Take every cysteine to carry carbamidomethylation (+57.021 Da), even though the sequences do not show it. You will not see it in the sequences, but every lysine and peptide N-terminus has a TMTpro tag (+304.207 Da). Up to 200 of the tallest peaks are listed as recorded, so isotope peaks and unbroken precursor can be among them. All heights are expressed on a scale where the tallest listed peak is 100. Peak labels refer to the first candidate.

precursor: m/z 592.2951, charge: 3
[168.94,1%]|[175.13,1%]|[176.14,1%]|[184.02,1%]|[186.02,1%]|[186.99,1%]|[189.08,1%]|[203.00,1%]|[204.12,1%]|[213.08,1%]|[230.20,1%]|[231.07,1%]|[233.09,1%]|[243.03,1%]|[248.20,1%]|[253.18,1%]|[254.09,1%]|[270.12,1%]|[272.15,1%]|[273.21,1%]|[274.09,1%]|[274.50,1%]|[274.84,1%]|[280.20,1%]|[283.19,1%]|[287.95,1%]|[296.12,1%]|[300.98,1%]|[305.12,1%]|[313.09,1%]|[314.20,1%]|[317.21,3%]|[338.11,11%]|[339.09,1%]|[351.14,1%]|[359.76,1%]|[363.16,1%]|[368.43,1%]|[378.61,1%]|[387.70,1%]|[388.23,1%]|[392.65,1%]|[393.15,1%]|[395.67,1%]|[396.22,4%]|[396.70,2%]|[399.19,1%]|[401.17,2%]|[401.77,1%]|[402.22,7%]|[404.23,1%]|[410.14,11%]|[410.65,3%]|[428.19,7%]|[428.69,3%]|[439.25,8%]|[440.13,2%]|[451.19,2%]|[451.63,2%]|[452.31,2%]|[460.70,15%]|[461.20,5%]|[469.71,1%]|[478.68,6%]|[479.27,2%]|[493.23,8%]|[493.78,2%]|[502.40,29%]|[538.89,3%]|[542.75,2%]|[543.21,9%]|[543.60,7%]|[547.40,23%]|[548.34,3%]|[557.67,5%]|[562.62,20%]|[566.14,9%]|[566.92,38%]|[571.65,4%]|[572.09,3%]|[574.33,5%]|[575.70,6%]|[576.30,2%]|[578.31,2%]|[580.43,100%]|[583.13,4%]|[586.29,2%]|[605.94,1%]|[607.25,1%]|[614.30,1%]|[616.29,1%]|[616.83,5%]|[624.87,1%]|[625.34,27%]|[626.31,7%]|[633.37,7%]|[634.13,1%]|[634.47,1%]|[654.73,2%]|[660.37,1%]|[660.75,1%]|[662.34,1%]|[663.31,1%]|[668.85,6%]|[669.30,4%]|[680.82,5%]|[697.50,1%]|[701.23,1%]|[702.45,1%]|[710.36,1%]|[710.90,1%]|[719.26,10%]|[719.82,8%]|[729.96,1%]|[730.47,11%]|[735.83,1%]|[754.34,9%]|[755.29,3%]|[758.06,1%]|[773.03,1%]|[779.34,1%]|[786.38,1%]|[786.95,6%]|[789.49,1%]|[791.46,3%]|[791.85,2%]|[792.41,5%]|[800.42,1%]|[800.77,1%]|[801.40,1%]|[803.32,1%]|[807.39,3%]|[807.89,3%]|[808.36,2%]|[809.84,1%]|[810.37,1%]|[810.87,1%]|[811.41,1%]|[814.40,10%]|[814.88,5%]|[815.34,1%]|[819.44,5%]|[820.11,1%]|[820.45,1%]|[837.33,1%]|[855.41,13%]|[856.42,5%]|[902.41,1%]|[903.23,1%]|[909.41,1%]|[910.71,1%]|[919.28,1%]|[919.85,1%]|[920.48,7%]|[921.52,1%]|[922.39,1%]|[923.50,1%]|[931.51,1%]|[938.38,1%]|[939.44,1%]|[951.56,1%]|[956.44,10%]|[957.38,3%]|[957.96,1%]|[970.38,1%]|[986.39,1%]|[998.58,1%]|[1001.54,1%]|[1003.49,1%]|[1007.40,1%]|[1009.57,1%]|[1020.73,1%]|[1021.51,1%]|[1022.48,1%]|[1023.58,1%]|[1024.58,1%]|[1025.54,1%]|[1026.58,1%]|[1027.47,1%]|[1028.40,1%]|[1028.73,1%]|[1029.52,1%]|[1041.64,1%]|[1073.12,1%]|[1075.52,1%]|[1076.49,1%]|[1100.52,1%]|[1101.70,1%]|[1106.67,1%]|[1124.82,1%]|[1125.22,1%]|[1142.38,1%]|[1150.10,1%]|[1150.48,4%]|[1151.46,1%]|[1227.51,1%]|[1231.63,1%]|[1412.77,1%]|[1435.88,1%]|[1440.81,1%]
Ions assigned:
* 338.11 = y2 +YR
* 439.25 = y3 +T
* 625.34 = y4 +W
* 754.34 = y5 +E
* 855.41 = y6 +T
* 428.19 = y6^2
* 956.44 = y7 +T
* 478.68 = y7^2
* 633.37 = b3 +VND
* 819.44 = b4 +W
* 410.14 = b4^2
* 920.48 = b5 +T
* 460.70 = b5^2
* 1150.48 = b7 +TE
* 575.70 = b7^2
* 668.85 = b8^2 +W
* 719.26 = b9^2 +T
* 502.40 = b6-18^2
* 566.92 = b7-18^2
* 791.46 = a4
* 440.13 = y3+i
* 626.31 = y4+i
* 755.29 = y5+i
* 856.42 = y6+i
* 921.52 = b5+i
* 957.38 = y7+i
* 1151.46 = b7+i
Sequence: VNDWTTEWTYR (prob. 99%)
Formula: C75[13C]7H116N18[15N]2O24 | Precursor mass error: -0.7 ppm | Explained intensity: 39% | Bond coverage: 7 of 10 | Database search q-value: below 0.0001 | Source protein: L-malyl-CoA/beta-methylmalyl-CoA lyase, actinobacterial type (KY5_6785c, A0A291QK24) | Location: 74-84 | Measured neutral mass: 1773.863 Da | Order taken from the database: V1-D3, Y10-R11

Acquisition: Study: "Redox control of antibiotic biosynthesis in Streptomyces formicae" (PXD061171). Sampled organism(s): Streptomyces formicae. Sample conditions: material: whole-cell biomass; medium: SFM agar; time: 5 days growth. The proteins had been digested by trypsin. MS/MS on Orbitrap Eclipse, fragmentation by CID. Fragment masses are of low resolution, good to about 0.5 m/z.